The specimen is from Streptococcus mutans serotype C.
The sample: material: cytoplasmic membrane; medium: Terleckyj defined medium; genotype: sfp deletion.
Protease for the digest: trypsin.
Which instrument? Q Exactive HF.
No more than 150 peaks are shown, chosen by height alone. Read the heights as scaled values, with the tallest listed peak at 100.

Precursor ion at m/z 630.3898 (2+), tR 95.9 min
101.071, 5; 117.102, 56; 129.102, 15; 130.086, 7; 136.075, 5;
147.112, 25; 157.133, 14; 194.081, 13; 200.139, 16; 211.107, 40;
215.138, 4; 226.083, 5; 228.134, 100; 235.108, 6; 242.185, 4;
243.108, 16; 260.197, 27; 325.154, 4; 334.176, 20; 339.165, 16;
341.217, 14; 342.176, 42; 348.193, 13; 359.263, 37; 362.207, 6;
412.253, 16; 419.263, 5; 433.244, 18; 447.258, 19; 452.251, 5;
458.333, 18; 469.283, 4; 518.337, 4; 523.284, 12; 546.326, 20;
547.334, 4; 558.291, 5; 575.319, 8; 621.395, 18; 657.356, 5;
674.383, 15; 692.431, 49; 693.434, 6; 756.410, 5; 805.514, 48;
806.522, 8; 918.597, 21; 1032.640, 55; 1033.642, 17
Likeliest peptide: VQNLLAYVVLK
Confidence: 99%
Also possible: n/a
Modifications: none
Molecular formula: C60H102N14O15
Calculated monoisotopic mass: 1258.7649 Da
Precursor mass error: +0.1 ppm
Protein match: D-alanine--D-alanyl carrier protein ligase (dltA, Q53526)
Species: Streptococcus mutans
Stretches of unproven order: V1-Q2
Peak annotations: 147.112 [y1+ +K]; 260.197 [y2+ +L]; 359.263 [y3+ +V]; 458.333 [y4+ +V]; 621.395 [y5+ +Y]; 692.431 [y6+ +A]; 805.514 [y7+ +L]; 918.597 [y8+ +L]; 1032.640 [y9+ +N]; 228.134 [b2+ +VQ]; 342.176 [b3+ +N]; 129.102 [y1-H2O+]; 130.086 [y1-NH3+]; 242.185 [y2-H2O+]; 211.107 [b2-NH3+]; 200.139 [a2+]; 235.108 [int(AY)]; 243.108 [int(QN)]; 334.176 [int(AYV)]; 341.217 [int(NLL)]; 348.193 [int(LAY)]; 362.207 [int(YVV)]; 412.253 [int(NLLA)]; 433.244 [int(AYVV)]; 447.258 [int(LAYV)]; 101.071 [imm. Q]; 136.075 [imm. Y]; 693.434 [y6+ isotope]; 806.522 [y7+ isotope]; 1033.642 [y9+ isotope]